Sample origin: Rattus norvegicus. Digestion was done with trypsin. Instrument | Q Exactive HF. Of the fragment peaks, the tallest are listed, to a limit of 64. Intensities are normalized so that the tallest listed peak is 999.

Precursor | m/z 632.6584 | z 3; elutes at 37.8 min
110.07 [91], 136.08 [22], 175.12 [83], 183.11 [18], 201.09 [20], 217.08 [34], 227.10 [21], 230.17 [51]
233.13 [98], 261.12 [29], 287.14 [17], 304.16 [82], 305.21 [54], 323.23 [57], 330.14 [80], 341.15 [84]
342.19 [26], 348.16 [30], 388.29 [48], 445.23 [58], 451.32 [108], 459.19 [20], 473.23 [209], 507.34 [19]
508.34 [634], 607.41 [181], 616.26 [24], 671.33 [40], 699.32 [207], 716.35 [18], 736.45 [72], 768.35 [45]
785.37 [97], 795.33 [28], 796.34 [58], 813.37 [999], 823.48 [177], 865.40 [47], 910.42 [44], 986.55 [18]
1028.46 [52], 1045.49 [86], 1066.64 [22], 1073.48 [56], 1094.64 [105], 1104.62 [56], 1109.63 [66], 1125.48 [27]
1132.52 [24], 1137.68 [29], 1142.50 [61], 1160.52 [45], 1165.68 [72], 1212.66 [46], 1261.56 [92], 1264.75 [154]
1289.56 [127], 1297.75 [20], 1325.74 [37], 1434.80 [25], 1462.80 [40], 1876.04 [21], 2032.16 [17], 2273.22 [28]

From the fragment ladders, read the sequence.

The precursor ion (m/z 632.6584, charge 3+) has a neutral mass of 1894.953 Da.

For the y series, read from the C-terminus and start from water plus a proton (19.018):
y1 451.32: +432.30 = K(+304.21)
y2 508.34: +57.02 = G
y3 607.41: +99.07 = V
y4 736.45: +129.04 = E
y5 823.48: +87.03 = S
y6 986.55: +163.07 = Y
From the last y ion to the intact peptide (MH+): 909.41 = an unresolved gap

Beginning at a proton (1.007), read the b ions from the N-terminus:
b ion 342.19: +341.18 = an unresolved gap
b ion 473.23: +131.04 = M
b ion 699.32: +226.09 = a gap consistent with E + P
b ion 813.37: +114.05 = N
b ion 910.42: +97.05 = P
b ion 1073.48: +163.06 = Y
b ion 1160.52: +87.04 = S
b ion 1289.56: +129.04 = E
Gap from the last b ion to MH+ - H2O: 588.39 = a gap consistent with K(+304.21) + R

Putting the steps together: (341.18 Da)M(226.09 Da)NPYSEVGK(+304.21). This is not a full sequence.

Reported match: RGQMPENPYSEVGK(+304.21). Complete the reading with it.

341.18 = RGQ (calculated 341.181)
226.09 = PE (calculated 226.095)
Total: 1894.953 Da calculated, 1894.953 Da from the precursor.

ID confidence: 99%
Peaks accounted for: {"y1": 451.32, "y2": 508.34, "y3": 607.41, "y4": 736.45, "y5": 823.48, "y6": 986.55, "b3": 342.19, "b4": 473.23, "b6": 699.32, "b7": 813.37, "b8": 910.42, "b9": 1073.48, "b10": 1160.52, "b11": 1289.56, "b7-NH3": 796.34, "b10-H2O": 1142.50, "a4": 445.23, "a6": 671.33, "a7": 785.37, "a9": 1045.49, "a10": 1132.52, "a11": 1261.56, "internal SE": 217.08, "internal PE": 227.10, "internal PY-CO": 233.13, "internal PY": 261.12, "internal PYS-H2O": 330.14, "internal PEN": 341.15, "internal PYS": 348.16, "imm(Y)": 136.08, "cleaved tag": 305.21}